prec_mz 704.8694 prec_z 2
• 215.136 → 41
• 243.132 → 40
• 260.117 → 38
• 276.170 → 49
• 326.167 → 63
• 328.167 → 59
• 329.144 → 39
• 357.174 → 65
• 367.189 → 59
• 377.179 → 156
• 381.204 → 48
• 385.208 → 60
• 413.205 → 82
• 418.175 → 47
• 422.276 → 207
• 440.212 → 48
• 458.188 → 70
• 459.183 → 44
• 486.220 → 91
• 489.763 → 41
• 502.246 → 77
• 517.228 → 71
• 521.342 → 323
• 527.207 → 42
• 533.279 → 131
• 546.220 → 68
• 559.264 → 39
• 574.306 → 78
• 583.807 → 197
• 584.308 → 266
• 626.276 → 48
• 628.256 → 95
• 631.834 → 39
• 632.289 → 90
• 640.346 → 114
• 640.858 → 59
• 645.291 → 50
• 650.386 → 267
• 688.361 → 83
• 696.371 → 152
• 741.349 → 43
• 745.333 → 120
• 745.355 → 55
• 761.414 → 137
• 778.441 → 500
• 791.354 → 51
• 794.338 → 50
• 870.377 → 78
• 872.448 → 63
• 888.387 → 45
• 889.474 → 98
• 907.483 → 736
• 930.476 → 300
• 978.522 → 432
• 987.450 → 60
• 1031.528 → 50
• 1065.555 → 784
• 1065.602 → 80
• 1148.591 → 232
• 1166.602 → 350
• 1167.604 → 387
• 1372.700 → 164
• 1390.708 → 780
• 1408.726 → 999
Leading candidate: ELTSAEQEVFKK
Confidence: 0.99
Alternative assignments: none close
Mods: none; Elemental formula: C62H101N15O22; Monoisotopic mass: 1407.7246 Da; Precursor mass error: -0.2 ppm; Share of listed intensity explained: 70%; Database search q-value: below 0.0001; Protein match: Uncharacterized protein (GSONMT00038941001, A0A060WT85); Measured neutral mass: 1407.724 Da
Annotation: 422.276 is y3; 521.342 is y4; 650.386 is y5; 778.441 is y6; 907.483 is y7; 978.522 is y8; 489.763 is y8²⁺; 1065.555 is y9; 533.279 is y9²⁺; 1166.602 is y10; 583.807 is y10²⁺; 640.346 is y11²⁺; 243.132 is b2; 502.246 is b5; 888.387 is b8; 987.450 is b9; 761.414 is y6-NH3; 381.204 is y6-NH3²⁺; 889.474 is y7-H2O; 1148.591 is y10-H2O; 631.834 is y11-NH3²⁺; 326.167 is b3-H2O; 413.205 is b4-H2O; 741.349 is b7-H2O; 870.377 is b8-H2O; 215.136 is a2; 1408.726 is prec; 276.170 is int(FK); 329.144 is int(AEQ); 357.174 is int(QEV); 458.188 is int(AEQE); 486.220 is int(EQEV); 584.308 is y10²⁺ iso1; 1167.604 is y10 iso1

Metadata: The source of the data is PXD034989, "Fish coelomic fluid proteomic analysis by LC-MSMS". Proteins were subjected to digestion with trypsin. The mass spectrometer used for acquisition was timsTOF Pro.